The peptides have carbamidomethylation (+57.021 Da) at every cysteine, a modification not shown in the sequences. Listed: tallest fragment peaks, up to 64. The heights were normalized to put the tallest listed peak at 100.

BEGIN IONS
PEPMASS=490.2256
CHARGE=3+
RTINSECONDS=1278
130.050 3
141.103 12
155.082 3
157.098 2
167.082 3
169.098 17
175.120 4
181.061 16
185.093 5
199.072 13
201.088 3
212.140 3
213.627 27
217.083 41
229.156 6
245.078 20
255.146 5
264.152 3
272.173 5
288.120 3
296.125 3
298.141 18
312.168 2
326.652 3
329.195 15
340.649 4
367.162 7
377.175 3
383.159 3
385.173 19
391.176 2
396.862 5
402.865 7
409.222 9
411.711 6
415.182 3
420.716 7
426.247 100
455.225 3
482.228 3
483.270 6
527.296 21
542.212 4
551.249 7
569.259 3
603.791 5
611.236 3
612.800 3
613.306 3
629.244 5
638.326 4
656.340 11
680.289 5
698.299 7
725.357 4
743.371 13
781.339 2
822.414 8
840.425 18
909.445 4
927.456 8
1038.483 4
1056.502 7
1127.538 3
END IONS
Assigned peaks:
ion	m/z
internal-PA-CO	141.103
internal-PG	155.082
internal-SP-CO	157.098
internal-SP-H2O	167.082
internal-PA	169.098
y1	175.120
internal-SP	185.093
internal-AE	201.088
y4(2+)	213.627
a2	217.083
b2	245.078
y2-NH3	255.146
y5(2+)	264.152
y2	272.173
internal-AES	288.120
internal-EPA	298.141
y3-NH3	312.168
y3	329.195
internal-PAES	385.173
y4-NH3	409.222
y8-H2O(2+)	411.711
internal-PSET	415.182
y8(2+)	420.716
y4	426.247
y9-H2O(2+)	455.225
internal-PAESP	482.228
y5	527.296
b5	542.212
internal-PAESPS	569.259
y12-H2O(2+)	603.791
b6-H2O	611.236
y12(2+)	612.800
y12(2+) iso1	613.306
b6	629.244
y6-H2O	638.326
y6	656.340
y7-H2O	725.357
y7	743.371
y8-H2O	822.414
y8	840.425
y9-H2O	909.445
y9	927.456
y10-H2O	1038.483
y10	1056.502
y11	1127.538
Shortlist: {"DEPAESPSETPGPR": "99%"}
Modifications: none
Formula: C60H93N17O26
Monoisotopic mass: 1467.6478 Da
Cleavages seen: 12 of 13
Protein's organism: Homo sapiens
Neutral mass: 1467.655 Da
Order not fixed by the main ion series: D1-E2

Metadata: Origin (species): Homo sapiens. Fragmentation was done with HCD.